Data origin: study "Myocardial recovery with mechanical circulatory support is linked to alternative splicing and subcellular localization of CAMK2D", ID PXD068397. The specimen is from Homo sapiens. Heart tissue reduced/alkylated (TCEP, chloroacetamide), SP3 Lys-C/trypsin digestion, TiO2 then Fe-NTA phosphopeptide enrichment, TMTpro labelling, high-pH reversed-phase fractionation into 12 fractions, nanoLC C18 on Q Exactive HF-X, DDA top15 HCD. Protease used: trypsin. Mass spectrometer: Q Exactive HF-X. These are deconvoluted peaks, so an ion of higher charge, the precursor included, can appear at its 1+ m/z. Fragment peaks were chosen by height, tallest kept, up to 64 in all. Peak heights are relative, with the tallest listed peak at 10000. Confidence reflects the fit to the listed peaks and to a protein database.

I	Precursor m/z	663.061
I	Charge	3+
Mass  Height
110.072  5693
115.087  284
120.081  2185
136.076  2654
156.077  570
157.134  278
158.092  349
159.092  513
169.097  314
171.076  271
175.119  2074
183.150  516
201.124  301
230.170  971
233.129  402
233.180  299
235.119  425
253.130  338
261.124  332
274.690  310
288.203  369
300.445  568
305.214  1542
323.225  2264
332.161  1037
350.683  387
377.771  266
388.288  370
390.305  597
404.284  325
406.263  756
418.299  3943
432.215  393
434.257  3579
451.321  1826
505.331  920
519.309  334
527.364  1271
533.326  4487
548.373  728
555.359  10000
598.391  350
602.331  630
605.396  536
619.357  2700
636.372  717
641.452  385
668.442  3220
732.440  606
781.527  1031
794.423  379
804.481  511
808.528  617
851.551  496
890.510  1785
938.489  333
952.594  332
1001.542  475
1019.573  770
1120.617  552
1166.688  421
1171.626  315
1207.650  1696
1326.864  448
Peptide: (tmtpro)-IHLISTQSAIPYALR (prob. 0.99)
Modifications: a TMTpro tag on the N-terminus | Formula: C85[13C]7H152N22[15N]2O24 | Calculated monoisotopic mass: 1986.1587 Da | Intensity explained: 56% | Bond coverage: 9 of 14 | From protein: Fibrinogen gamma chain (FGG, P02679) | Protein positions: 259-273
Peak identities:
- 555.359: b2
- 110.072: imm H
- 418.299: b1
- 668.442: b3
- 619.357: y5
- 136.076: imm Y
- 175.119: y1
- 890.510: y8
- 305.214: cleaved tag
- 527.364: a2
- 332.161: internal-PYA
- 781.527: b4
- 602.331: y5-NH3
- 732.440: y6
- 390.305: a1
- 1001.542: y9-NH3
- 1166.688: b8-H2O
- 233.129: internal-PY-CO
- 288.203: y2
- 158.092: y1-NH3
- 261.124: internal-PY
- 201.124: internal-IS